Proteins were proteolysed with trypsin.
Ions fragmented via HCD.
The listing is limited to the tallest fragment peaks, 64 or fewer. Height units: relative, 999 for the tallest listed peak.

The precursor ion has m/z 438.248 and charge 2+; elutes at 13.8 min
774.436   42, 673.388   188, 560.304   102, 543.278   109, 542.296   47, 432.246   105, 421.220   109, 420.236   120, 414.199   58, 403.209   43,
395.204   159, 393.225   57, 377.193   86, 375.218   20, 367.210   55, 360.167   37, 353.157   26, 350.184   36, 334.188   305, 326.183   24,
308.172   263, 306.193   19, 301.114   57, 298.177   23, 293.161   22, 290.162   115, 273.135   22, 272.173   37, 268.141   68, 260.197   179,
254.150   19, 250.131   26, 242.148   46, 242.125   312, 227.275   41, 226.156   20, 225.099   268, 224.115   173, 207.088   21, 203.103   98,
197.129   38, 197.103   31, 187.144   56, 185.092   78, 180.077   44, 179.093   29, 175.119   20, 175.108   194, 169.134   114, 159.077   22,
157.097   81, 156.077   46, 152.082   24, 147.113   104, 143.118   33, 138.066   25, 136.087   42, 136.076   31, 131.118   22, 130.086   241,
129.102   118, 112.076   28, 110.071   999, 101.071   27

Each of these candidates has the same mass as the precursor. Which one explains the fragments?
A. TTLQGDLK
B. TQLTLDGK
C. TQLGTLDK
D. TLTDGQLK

It's A: TTLQGDLK. Matched b and y fragment ions: 7 for A, 3 for B, 3 for C and 4 for D.

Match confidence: 99%
Peak assignments: 130.086 = y1-NH3, 175.108 = a2, 673.388 = y6, 260.197 = y2, 129.102 = y1-H2O, 543.278 = y5-NH3, 432.246 = y4, 147.113 = y1, 560.304 = y5, 203.103 = b2, 185.092 = b2-H2O, 414.199 = LQGD internal, 301.114 = QGD internal, 542.296 = y5-H2O, 774.436 = y7, 101.071 = imm Q, 298.177 = b3-H2O